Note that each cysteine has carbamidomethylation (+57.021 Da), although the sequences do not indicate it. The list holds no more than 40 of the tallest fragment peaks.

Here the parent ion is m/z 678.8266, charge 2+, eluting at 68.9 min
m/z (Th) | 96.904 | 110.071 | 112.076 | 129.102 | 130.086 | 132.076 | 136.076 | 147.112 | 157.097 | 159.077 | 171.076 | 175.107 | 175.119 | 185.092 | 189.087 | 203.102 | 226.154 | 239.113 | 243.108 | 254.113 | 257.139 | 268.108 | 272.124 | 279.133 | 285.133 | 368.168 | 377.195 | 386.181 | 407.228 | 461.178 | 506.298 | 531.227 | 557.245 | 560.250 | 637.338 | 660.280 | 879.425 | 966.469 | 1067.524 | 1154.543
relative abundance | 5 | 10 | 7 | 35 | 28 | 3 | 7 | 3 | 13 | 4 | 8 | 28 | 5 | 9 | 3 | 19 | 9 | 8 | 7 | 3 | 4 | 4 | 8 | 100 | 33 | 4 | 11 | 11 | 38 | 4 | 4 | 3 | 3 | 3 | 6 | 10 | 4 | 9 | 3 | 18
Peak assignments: 136.076 = immonium Y, 171.076 = int. TS-H2O, 175.107 = a2+, 185.092 = b2-H2O+, 189.087 = int. TS, 203.102 = b2+, 226.154 = int. KP, 243.108 = int. NQ, 272.124 = b3-H2O+, 279.133 = y2+, 407.228 = y3+, 461.178 = int. SNQM, 506.298 = y4+, 637.338 = y5+, 879.425 = y7+, 966.469 = y8+, 1067.524 = y9+, 1154.543 = y10+
Likeliest peptide: TTSTSNQMVKPY
Match confidence: 99%
Not ruled out: none in contention
Mods: none | Chemical formula: C57H93N15O21S | Monoisotopic mass: 1355.6391 Da | Precursor mass error: -0.3 ppm | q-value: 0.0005 | Measured neutral mass: 1355.639 Da | Cleavage: one end was not made by the enzyme | Order taken from the database: N6-Q7, P11-Y12

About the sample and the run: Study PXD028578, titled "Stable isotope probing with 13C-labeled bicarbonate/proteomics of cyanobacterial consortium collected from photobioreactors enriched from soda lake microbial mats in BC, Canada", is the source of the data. The sample was obtained from Phormidium sp. OSCR. Sample conditions: material: cell pellet; treatment: 13C-bicarbonate (2% 13C); setting: stirred photobioreactor, 16:8 h light:dark. Proteins were subjected to digestion with trypsin. Recorded with HCD fragmentation (instrument: Q Exactive).